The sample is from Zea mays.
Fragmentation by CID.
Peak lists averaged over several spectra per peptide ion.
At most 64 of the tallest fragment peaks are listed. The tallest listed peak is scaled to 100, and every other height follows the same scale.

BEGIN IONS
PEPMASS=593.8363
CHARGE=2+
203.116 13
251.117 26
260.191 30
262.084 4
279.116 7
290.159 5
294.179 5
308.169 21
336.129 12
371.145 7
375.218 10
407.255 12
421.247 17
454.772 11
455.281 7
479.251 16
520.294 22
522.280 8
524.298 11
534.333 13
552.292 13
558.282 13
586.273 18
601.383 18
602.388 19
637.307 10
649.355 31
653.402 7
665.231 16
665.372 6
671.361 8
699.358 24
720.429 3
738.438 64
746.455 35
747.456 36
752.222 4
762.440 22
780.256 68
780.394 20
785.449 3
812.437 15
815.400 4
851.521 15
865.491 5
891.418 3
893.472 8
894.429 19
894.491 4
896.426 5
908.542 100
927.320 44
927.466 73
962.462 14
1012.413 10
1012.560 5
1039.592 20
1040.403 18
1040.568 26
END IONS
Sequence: FMGLHLLDLK
Confidence: almost certain, 99%
Modified residues: none | Cleavages seen: 8 of 9
Peak annotations: 251.12 is a2; 260.19 is y2; 279.12 is b2; 308.17 is internal GLH; 336.13 is b3; 375.22 is y3; 421.25 is internal GLHL; 454.77 is y8^2+; 455.28 is internal LLDL; 479.25 is internal HLLD; 520.29 is y9^2+; 558.28 is a5; 586.27 is b5; 601.38 is y5; 671.36 is a6; 699.36 is b6; 720.43 is y6-H2O; 738.44 is y6; 812.44 is b7; 851.52 is y7; 908.54 is y8; 927.47 is b8; 1039.59 is y9